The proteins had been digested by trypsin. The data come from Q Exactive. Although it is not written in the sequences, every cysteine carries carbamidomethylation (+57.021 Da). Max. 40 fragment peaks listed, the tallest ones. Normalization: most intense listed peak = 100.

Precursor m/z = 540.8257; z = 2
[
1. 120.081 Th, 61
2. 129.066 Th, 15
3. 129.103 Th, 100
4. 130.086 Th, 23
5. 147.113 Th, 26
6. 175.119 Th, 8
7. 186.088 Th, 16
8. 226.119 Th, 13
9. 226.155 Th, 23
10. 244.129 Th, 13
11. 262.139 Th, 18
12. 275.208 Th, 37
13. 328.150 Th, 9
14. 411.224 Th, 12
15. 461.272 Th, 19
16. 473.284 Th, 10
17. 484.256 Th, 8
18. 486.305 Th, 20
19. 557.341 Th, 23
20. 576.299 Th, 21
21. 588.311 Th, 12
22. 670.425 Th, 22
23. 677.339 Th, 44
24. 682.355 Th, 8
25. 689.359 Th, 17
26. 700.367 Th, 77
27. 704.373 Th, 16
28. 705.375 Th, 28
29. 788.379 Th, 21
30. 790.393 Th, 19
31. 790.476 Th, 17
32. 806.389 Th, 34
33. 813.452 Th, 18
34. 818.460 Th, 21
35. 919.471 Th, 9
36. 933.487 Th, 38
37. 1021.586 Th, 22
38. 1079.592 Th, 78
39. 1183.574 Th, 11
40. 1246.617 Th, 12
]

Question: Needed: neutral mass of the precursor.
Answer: 1079.637 Da; that is (m/z − 1.00728) times 2.

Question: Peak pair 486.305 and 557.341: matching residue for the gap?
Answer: Observed 71.036, residue mass 71.037, matched to alanine (A).

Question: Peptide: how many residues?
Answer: Length: 10 residues.

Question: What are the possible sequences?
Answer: (-17.03)-QTVVIAPNKK
Match probability: 99%
Alternative assignments: none close

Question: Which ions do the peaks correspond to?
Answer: {"y1-H2O": 129.103, "y2": 275.208, "y1": 147.113, "y5": 557.341, "y1-NH3": 130.086, "y6": 670.425, "y4": 486.305, "b4": 411.224}
Likely co-fragmented peptide: FPKPTEIETDADKK, 3+, precursor 540.28. Ions: y4 461.272, y5 576.299, b6 700.367, y7 806.389, b7 813.452, y8 919.471, y11 1246.617